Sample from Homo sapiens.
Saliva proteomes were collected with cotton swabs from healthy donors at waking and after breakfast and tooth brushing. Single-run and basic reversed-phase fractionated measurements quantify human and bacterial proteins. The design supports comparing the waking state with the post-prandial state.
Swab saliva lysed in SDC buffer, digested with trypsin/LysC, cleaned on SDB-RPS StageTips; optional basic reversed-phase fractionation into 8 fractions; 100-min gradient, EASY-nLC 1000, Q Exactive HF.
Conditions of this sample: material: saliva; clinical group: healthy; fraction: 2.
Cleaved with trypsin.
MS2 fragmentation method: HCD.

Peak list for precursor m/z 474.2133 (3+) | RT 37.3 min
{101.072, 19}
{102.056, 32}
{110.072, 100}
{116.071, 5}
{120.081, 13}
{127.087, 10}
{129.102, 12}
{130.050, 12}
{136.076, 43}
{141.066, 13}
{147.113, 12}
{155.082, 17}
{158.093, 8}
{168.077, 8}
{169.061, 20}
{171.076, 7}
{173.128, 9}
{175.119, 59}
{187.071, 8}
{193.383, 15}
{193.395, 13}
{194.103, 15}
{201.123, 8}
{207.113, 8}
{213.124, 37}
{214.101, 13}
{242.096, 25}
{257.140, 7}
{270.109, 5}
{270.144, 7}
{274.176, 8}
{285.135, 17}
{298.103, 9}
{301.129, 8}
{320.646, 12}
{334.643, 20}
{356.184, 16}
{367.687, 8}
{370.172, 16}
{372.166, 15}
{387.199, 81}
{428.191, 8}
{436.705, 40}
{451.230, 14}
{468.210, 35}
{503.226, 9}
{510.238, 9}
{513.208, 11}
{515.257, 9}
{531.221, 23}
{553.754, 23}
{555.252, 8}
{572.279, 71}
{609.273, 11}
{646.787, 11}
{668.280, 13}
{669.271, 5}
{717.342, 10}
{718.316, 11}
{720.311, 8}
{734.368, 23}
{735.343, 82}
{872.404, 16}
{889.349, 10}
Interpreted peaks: 175.12 -> y1 | 387.20 -> y3 | 194.10 -> y3 2+ | 515.26 -> y4 | 572.28 -> y5 | 735.34 -> y6 | 872.40 -> y7 | 436.71 -> y7 2+ | 510.24 -> y8 2+ | 553.75 -> y9 2+ | 646.79 -> y11 2+ | 370.17 -> y3-NH3 | 555.25 -> y5-NH3 | 718.32 -> y6-NH3 | 428.19 -> y7-NH3 2+ | 609.27 -> y10-H2O 2+ | 168.08 -> b2-H2O | 169.06 -> b2-NH3 | 298.10 -> b3-NH3 | 531.22 -> b5-H2O | 668.28 -> b6-H2O | 334.64 -> b6-H2O 2+ | 889.35 -> b8-NH3 | 101.07 -> a1 | 158.09 -> a2 | 468.21 -> prec-H2O 3+ | 187.07 -> internal GQ[Deamidated] | 257.14 -> internal FH-CO | 285.14 -> internal FH | 301.13 -> internal HY | 372.17 -> internal SFH | 110.07 -> imm. H | 120.08 -> imm. F | 136.08 -> imm. Y
Candidate: QGQ[Deamidated]SFHYGQPDR, 95%
Modified residues: deamidation on Q3; Theoretical neutral mass: 1419.6167 Da; Share of listed intensity explained: 69%; Protein match: Repetin (RPTN, Q6XPR3); Protein positions: 517-528; Organism: Homo sapiens; Precursor neutral mass: 1419.618 Da